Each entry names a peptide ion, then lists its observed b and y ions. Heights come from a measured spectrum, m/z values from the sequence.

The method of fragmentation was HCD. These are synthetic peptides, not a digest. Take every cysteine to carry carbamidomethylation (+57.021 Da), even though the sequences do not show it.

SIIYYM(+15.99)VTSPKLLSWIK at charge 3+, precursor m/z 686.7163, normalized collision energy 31
201.1234: 1000 b2,
791.4391: 580 y13++,
872.9708: 460 y14++,
929.5128: 310 y15++,
1172.7037: 270 y10,
314.2074: 260 b3,
709.9074: 250 y12++,
147.1128: 240 y1,
984.6241: 240 y8,
1071.6561: 180 y9,
260.1969: 170 y2,
533.3082: 140 y4,
1271.7722: 140 y11,
636.3897: 90 y11++,
536.3317: 80 y9++,
646.3923: 80 y5,
492.8157: 60 y8++,
446.2762: 50 y3,
586.8555: 50 y10++,
1418.8076: 40 y12,
477.2708: 20 b4,
787.3695: 20 b6,
887.5713: 20 y7,
1299.6653: 20 b11,
1581.8710: 20 y13,
1412.7494: 10 b12

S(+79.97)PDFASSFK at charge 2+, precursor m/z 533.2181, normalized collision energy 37
686.3508: 1000 y6,
468.2453: 520 y4,
539.2824: 500 y5,
147.1128: 490 y1,
801.3777: 450 y7,
294.1812: 420 y2,
381.2133: 300 y3,
449.7189: 160 y8++,
898.4305: 140 y8,
265.0584: 50 b2,
380.0854: 30 b3

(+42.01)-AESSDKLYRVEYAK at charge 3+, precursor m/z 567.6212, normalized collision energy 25
729.8830: 1000 y12++,
794.4043: 580 y13++,
686.3670: 420 y11++,
585.3375: 300 y9++,
777.8754: 220 b13++,
147.1128: 170 y1,
243.0975: 160 b2,
642.8510: 150 y10++,
660.8251: 100 b11++,
381.2133: 80 y3,
742.3568: 80 b12++,
330.1296: 70 b3,
521.2900: 70 y8++,
218.1499: 50 y2,
464.7480: 30 y7++,
546.7697: 30 b9++,
510.2558: 20 y4,
609.3243: 20 y5,
773.3676: 10 b7,
928.4887: 10 y7,
1041.5728: 10 y8

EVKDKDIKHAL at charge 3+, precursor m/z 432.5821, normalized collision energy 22
291.1921: 1000 y5++,
582.8222: 528 b10++,
412.7531: 377 y7++,
534.3140: 377 y9++,
715.3621: 151 b6,
132.1019: 132 y1,
203.1390: 132 y2,
348.7056: 132 y6++,
468.2929: 132 y4,
470.2665: 113 y8++,
581.3770: 113 y5,
472.2402: 94 b4,
340.1979: 76 y3,
547.3036: 76 b9++,
358.1847: 57 b6++,
229.1183: 38 b2,
600.3351: 38 b5,
696.4039: 38 y6

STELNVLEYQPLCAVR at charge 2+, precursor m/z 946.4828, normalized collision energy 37
1248.6405: 1000 y10,
715.3920: 870 y6,
1006.5139: 710 y8,
1135.5564: 630 y9,
175.1190: 400 y1,
318.1296: 230 b3,
1461.7518: 230 y12,
1347.7090: 210 y11,
843.4506: 200 y7,
189.0870: 110 b2,
505.2551: 110 y4,
345.2245: 100 y3,
431.2137: 100 b4,
545.2566: 80 b5,
644.3250: 80 b6,
274.1874: 60 y2

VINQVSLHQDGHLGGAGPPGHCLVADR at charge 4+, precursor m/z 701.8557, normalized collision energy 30
864.7543: 1000 y25+++,
751.0310: 893 y22+++,
682.3304: 764 y14++,
784.0538: 677 y23+++,
561.2797: 634 y10++,
684.3257: 495 y20+++,
733.3661: 484 y6,
213.1598: 376 b2,
1024.4993: 376 y9,
738.8724: 323 y15++,
175.1190: 258 y1,
1126.0428: 226 y22++,
589.7904: 215 y11++,
664.8389: 215 b12++,
957.4554: 215 y19++,
342.1713: 204 y9+++,
842.4317: 204 b17++,
1025.9849: 204 y20++,
455.2613: 183 b4,
435.7162: 172 y7++,
573.3355: 172 y5,
835.9127: 172 y17++,
557.6108: 161 y17+++,
653.8197: 161 y13++,
1121.5520: 161 y10,
826.7400: 151 y24+++,
893.4261: 151 y18++,
327.2027: 129 b3,
361.1830: 129 y3,
460.2514: 129 y4,
722.0203: 129 y21+++,
1178.5735: 129 y11,
1363.6536: 129 y14,
927.4465: 118 y8,
967.9952: 108 b20++,
778.4024: 97 b15++,
870.4250: 97 y7,
538.6037: 86 y16+++,
554.3297: 86 b5,
721.3810: 86 b13++,
807.4019: 86 y16++,
902.4490: 86 y26+++,
625.3090: 43 y12++,
1116.5400: 43 b22++,
1134.5902: 43 b10,
1191.6117: 43 b11,
512.7533: 32 y9++,
595.9532: 32 y18+++,
1082.5269: 32 y21++,
1306.6321: 32 y13,
290.1459: 21 y2

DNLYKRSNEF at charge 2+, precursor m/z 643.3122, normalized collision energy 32
230.0771: 1000 b2,
943.4632: 673 y7,
780.3999: 436 y6,
343.1612: 291 b3,
585.7988: 273 y9++,
652.3049: 236 y5,
528.7773: 200 y8++,
166.0863: 164 y1,
560.7727: 146 b9++,
1056.5472: 146 y8,
472.2352: 109 y7++,
496.2514: 73 b8++,
790.4206: 36 b6,
991.4955: 36 b8,
877.4526: 18 b7,
1120.5382: 18 b9

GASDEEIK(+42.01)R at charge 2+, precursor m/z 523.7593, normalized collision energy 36
716.3937: 1000 y5,
587.3511: 990 y4,
458.3085: 770 y3,
918.4527: 670 y7,
831.4207: 630 y6,
345.2245: 560 y2,
129.0659: 470 b2,
175.1190: 470 y1,
216.0979: 130 b3,
331.1248: 40 b4